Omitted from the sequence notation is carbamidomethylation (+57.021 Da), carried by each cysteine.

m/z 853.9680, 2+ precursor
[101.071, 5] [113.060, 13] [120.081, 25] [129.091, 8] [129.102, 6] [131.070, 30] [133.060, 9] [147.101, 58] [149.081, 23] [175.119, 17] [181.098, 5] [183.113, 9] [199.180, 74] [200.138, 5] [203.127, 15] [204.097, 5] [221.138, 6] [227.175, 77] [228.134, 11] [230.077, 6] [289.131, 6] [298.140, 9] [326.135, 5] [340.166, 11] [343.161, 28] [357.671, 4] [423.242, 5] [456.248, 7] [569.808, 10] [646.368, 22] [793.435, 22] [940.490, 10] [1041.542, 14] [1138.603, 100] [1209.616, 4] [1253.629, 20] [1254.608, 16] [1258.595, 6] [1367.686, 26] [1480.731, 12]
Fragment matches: 175.119 y1 | 646.368 y6 | 793.435 y7 | 940.490 y8 | 1041.542 y9 | 1138.603 y10 | 569.808 y10++ | 1253.629 y11 | 1367.686 y12 | 227.175 b2 | 199.180 a2 | 200.138 int LN-CO | 228.134 int LN | 230.077 int ND | 343.161 int LND | 120.081 imm. F
Call: ILLNDPTFFGAMLVR
Match probability: 0.99
PTMs: none | Molecular formula: C80H127N19O20S | Mass error: -0.6 ppm | Intensity explained: 63% | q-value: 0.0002 | Measured neutral mass: 1705.921 Da

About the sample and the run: Proteins were cut into peptides with trypsin. Measured on Q Exactive HF (HCD).